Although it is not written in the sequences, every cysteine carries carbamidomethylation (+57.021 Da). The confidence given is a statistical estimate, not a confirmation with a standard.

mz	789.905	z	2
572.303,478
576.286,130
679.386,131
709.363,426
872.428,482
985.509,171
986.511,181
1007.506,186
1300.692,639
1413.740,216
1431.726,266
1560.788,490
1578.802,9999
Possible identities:
1) FMTK(hib)IYHPNVDK, fairly confident
Chemical formula: C73H111N17O20S
Monoisotopic mass: 1577.7912 Da
Explained intensity: 94%
Backbone bonds with an ion: 6 of 11
Protein's organism: Mus musculus
Observed mass: 1577.795 Da
Order not fixed by the main ion series: T3-K4, P8-K12
Fragment matches: y5 = 572.303, b4-18 = 576.286, y6 = 709.363, y7 = 872.428, y8 = 985.509, y8 iso1 = 986.511, b7 = 1007.506, y10 = 1300.692, y11 = 1431.726, precursor = 1578.802

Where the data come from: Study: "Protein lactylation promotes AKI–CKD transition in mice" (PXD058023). The sample material stems from Mus musculus. Recorded for this sample: material: kidney. The digestion used trypsin. Run on timsTOF Pro. Processing: isotope clusters collapsed and converted to charge 1; other peaks left as measured.